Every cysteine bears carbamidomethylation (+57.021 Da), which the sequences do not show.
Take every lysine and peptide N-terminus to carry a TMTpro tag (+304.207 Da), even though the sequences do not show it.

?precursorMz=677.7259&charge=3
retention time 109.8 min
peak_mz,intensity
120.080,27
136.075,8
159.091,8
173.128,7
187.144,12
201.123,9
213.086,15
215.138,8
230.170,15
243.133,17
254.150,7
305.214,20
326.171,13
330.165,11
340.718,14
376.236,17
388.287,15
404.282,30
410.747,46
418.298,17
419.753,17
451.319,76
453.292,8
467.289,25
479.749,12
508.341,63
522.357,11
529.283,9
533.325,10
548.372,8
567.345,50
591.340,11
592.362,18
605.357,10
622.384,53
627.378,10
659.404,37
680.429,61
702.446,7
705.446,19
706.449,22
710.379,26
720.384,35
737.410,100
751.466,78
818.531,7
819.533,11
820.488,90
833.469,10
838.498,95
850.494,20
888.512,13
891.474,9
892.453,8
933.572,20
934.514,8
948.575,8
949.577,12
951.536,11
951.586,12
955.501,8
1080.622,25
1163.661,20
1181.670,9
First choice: VYLASLETLDNGK (99%)
Chemical formula: C79[13C]14H153N17[15N]4O28 | Calculated mass: 2030.1545 Da | Intensity explained: 65% | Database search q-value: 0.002 | From protein: Aldehyde dehydrogenase X, mitochondrial (ALDH1B1, P30837) | Position in protein: 117-129 | Precursor neutral mass: 2030.156 Da
Fragment annotation: 136.075 Imm-Y, 173.128 int. SL-28, 187.144 int. TL-28, 201.123 int. SL, 215.138 int. TL, 243.133 int. LE, 305.214 whole tag, 330.165 int. SLE, 404.282 b(1), 451.319 y(1), 508.341 y(2), 567.345 b(2), 605.357 y(3)-17, 622.384 y(3), 680.429 b(3), 720.384 y(4)-17, 737.410 y(4), 751.466 b(4), 820.488 b(5)-18, 833.469 y(5)-17, 838.498 b(5), 850.494 y(5), 933.572 b(6)-18, 934.514 y(6)-17, 951.536 y(6), 951.586 b(6), 1080.622 b(7), 1163.661 b(8)-18, 1181.670 b(8)

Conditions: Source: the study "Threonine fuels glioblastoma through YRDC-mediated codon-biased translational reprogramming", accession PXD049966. Sample species: Homo sapiens. The sample: strain: GSC456; material: glioblastoma stem cells; health: glioblastoma; fraction: 04. For digestion, trypsin was used. Run on Orbitrap Fusion Lumos, fragmented with HCD.